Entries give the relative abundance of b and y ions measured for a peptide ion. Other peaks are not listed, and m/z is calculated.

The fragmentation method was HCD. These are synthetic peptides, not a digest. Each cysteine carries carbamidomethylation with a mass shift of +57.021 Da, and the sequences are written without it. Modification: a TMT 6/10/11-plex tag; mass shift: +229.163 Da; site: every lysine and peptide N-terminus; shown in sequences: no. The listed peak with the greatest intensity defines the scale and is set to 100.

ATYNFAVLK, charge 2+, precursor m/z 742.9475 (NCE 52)
```text
301.207		100 b1;
330.236		4 y4++;
376.276		34 y1;
402.255		64 b2;
489.360		14 y2;
565.318		22 b3;
588.428		4 y3;
659.465		2 y4;
679.361		34 b4;
826.430		6 b5;
897.467		2 b6
```

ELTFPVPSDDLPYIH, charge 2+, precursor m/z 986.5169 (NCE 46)
```text
156.077		100 y1;
269.161		18 y2;
359.213		63 b1;
432.224		2 y3;
472.297		43 b2;
573.345		66 b3;
720.413		50 b4;
817.466		11 b5;
916.534		13 b6;
1330.673		2 b10
```

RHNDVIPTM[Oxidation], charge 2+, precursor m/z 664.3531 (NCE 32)
```text
166.053		17 y1;
267.101		15 y2;
364.154		59 y3;
376.704		41 b4++;
386.271		4 b1;
426.238		31 b5++;
477.238		4 y4;
482.780		51 b6++;
531.306		10 b7++;
581.830		12 b8++;
637.373		2 b3;
752.400		32 b4;
851.469		38 b5;
964.553		100 b6;
1162.653		2 b8
```

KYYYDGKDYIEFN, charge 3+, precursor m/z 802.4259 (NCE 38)
```text
133.061		66 y1;
280.129		32 y2;
294.218		34 b1++;
375.749		39 b2++;
457.281		53 b3++;
538.813		21 b4++;
587.428		29 b1;
596.326		100 b5++;
624.837		3 b6++;
750.491		13 b2;
803.466		13 b7++;
860.979		58 b8++;
913.555		8 b3;
942.511		18 b9++;
999.053		5 b10++;
1063.574		11 b11++;
1076.618		5 b4;
1191.645		21 b5;
1214.625		8 y8
```

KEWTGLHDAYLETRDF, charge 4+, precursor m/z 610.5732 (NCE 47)
```text
166.086		4 y1;
281.113		3 y2;
294.218		6 b1++;
334.156		1 y5++;
358.739		32 b2++;
437.214		3 y3;
437.592		2 b7+++;
451.779		17 b3++;
475.935		8 b8+++;
502.302		31 b4++;
530.813		100 b5++;
538.262		17 y4;
587.355		28 b6++;
655.885		1 b7++;
667.305		6 y5;
713.398		2 b8++;
716.471		3 b2;
780.389		7 y6;
943.452		3 y7;
1003.598		2 b4;
1014.489		4 y8;
1060.619		4 b5;
1129.516		2 y9
```

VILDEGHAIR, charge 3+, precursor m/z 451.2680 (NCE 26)
```text
175.119		15 y1;
248.653		76 y4++;
277.164		72 y5++;
288.203		17 y2;
329.239		18 b1;
341.685		88 y6++;
359.240		75 y3;
399.199		17 y7++;
442.323		68 b2;
455.741		7 y8++;
496.299		31 y4;
497.282		32 b7++;
512.283		6 y9++;
532.801		16 b8++;
553.320		42 y5;
555.407		28 b3;
589.343		4 b9++;
670.434		100 b4;
682.363		14 y6;
797.390		17 y7;
799.476		20 b5;
856.498		28 b6;
910.474		3 y8;
1023.558		2 y9
```

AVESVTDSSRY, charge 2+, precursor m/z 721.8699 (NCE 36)
```text
182.081		3 y1;
301.207		53 b1;
338.182		4 y2;
400.276		29 b2;
425.214		6 y3;
512.246		100 y4;
522.236		1 y9++;
529.318		39 b3;
616.350		51 b4;
627.273		6 y5;
631.333		19 b10++;
715.419		32 b5;
728.321		7 y6;
816.466		11 b6;
827.389		5 y7;
914.421		19 y8;
931.493		46 b7;
1018.525		6 b8;
1043.464		12 y9;
1105.557		6 b9;
1142.532		14 y10
```

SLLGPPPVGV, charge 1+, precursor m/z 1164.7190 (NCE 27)
```text
317.202		4 b1;
371.229		4 y4;
430.286		18 b2;
468.282		27 y5;
543.370		61 b3;
565.334		100 y6;
600.392		62 b4;
622.356		33 y7;
697.445		27 b5;
735.440		8 y8;
794.497		6 b6;
848.524		5 y9;
990.619		34 b8;
1047.640		15 b9
```

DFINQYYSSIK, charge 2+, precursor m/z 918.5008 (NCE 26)
```text
345.197		67 b1;
376.276		100 y1;
489.360		24 y2;
492.266		53 b2;
576.392		32 y3;
605.350		68 b3;
663.424		53 y4;
719.393		38 b4;
826.487		59 y5;
847.451		53 b5;
989.551		48 y6;
1010.514		45 b6;
1117.609		23 y7;
1173.578		28 b7;
1231.652		59 y8;
1260.610		14 b8;
1344.736		18 y9;
1347.642		12 b9;
1460.726		18 b10;
1491.804		22 y10
```

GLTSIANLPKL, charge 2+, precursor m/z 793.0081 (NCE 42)
```text
287.192		30 b1;
400.276		27 b2;
489.360		7 y2;
501.323		24 b3;
586.413		100 y3;
588.355		48 b4;
699.497		14 y4;
701.440		27 b5;
727.461		6 b10++;
772.477		32 b6;
813.540		9 y5;
884.577		11 y6;
886.520		54 b7;
997.661		3 y7;
999.604		18 b8;
1084.693		3 y8;
1185.740		3 y9
```

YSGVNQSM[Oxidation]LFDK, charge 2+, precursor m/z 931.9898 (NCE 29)
```text
376.276		100 y1;
480.266		17 b2;
491.303		19 y2;
537.287		12 b3;
636.355		22 b4;
638.371		16 y3;
750.398		14 b5;
751.455		9 y4;
878.457		20 b6;
898.491		4 y5;
965.489		9 b7;
985.523		6 y6;
1112.524		4 b8;
1225.608		4 b9;
1227.624		6 y8;
1372.677		2 b10;
1383.714		4 y10;
1487.704		12 b11
```

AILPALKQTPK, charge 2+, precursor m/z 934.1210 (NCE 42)
```text
301.207		99 b1;
376.276		13 y1;
414.291		100 b2;
473.328		57 y2;
527.375		53 b3;
530.350		4 y5++;
574.376		11 y3;
583.407		3 b7++;
586.892		2 y6++;
624.428		3 b4;
647.437		4 b8++;
670.937		11 y8++;
695.465		12 b5;
697.960		1 b9++;
702.435		7 y4;
727.479		3 y9++;
808.549		5 b6;
1059.693		5 y5;
1165.807		4 b7;
1172.777		2 y6;
1243.814		2 y7;
1293.866		3 b8;
1340.867		11 y8;
1394.914		2 b9;
1453.951		2 y9
```